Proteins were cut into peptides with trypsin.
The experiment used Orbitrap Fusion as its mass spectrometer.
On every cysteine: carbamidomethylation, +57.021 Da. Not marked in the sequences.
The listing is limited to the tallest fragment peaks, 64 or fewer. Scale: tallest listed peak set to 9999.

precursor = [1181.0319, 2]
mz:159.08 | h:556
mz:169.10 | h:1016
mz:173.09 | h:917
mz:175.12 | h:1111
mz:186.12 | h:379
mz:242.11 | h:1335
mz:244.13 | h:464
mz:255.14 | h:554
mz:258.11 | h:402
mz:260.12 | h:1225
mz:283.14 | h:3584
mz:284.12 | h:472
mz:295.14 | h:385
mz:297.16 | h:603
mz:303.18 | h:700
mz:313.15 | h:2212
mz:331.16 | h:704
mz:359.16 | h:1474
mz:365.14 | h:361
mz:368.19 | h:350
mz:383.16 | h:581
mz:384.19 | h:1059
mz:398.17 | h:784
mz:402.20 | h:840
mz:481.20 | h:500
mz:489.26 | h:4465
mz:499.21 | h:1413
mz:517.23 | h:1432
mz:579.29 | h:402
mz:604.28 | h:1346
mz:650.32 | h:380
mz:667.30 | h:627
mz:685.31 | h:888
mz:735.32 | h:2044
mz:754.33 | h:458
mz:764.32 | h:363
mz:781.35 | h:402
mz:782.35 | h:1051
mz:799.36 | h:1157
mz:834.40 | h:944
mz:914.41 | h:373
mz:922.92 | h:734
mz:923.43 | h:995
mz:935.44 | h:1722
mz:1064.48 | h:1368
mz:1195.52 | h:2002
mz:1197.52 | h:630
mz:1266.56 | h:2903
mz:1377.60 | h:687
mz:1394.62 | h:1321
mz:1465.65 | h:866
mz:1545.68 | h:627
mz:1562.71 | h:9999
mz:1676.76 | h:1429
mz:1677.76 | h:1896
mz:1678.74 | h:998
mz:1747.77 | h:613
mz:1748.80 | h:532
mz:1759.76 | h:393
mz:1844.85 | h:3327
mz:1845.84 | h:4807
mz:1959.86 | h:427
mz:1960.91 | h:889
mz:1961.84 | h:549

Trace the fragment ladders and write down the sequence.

At charge 2+, a precursor m/z of 1181.0319 gives a neutral mass of 2360.049 Da.

y series | from C-terminus | start H2O + H+ (19.018):
y1 175.12: +156.10 = R
y2 303.18: +128.06 = Q
y3 489.26: +186.08 = W
y4 604.28: +115.02 = D
y5 735.32: +131.04 = M
y6 834.40: +99.08 = V
y7 935.44: +101.04 = T
y8 1064.48: +129.04 = E
y9 1195.52: +131.04 = M
y10 1266.56: +71.04 = A
y11 1394.62: +128.06 = Q
y12 1465.65: +71.03 = A
y13 1562.71: +97.06 = P
y14 1676.76: +114.05 = N
y16 1844.85: +168.09 = possibly A + P
y17 1959.86: +115.01 = D
The whole peptide (MH+) lies 401.20 above the last y ion, matching an unassigned stretch

We read the b series from the N-terminus, starting from a proton (1.007):
b2 159.08: +158.07 = possibly A + S, or G + T
b3 260.12: +101.04 = T
b4 331.16: +71.04 = A
b5 402.20: +71.04 = A
b6 517.23: +115.03 = D
b8 685.31: +168.08 = possibly A + P
b9 799.36: +114.05 = N

Result: <gap 158.07>TAAD<gap 168.08>NPAQAMETVMDWQR, incomplete where a mass is shown.

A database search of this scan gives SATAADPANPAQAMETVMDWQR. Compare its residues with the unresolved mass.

SA accounts for the 158.07 gap (calc. 158.069).
PA accounts for the 168.08 gap (calc. 168.090).
Peptide mass: 2360.053 Da (calculated).

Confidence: 0.99
What each peak is: 159.08 b2, 169.10 internal PA, 173.09 internal AT, 175.12 y1, 242.11 b3-H2O, 244.13 internal ATA, 258.11 internal AAD, 260.12 b3, 283.14 internal PAN, 284.12 internal ADP, 297.16 internal PAQ, 303.18 y2, 313.15 b4-H2O, 331.16 b4, 359.16 internal TAAD, 368.19 internal PAQA, 384.19 b5-H2O, 398.17 internal DPAN, 402.20 b5, 489.26 y3, 499.21 b6-H2O, 517.23 b6, 579.29 internal PANPAQ, 604.28 y4, 667.30 b8-H2O, 685.31 b8, 735.32 y5, 781.35 b9-H2O, 799.36 b9, 834.40 y6, 914.41 y16-NH3++, 922.92 y16++, 923.43 y16++ 13C, 935.44 y7, 1064.48 y8, 1195.52 y9, 1266.56 y10, 1377.60 y11-NH3, 1394.62 y11, 1465.65 y12, 1545.68 y13-NH3, 1562.71 y13, 1676.76 y14, 1677.76 y14 13C, 1747.77 y15, 1844.85 y16, 1845.84 y16 13C, 1959.86 y17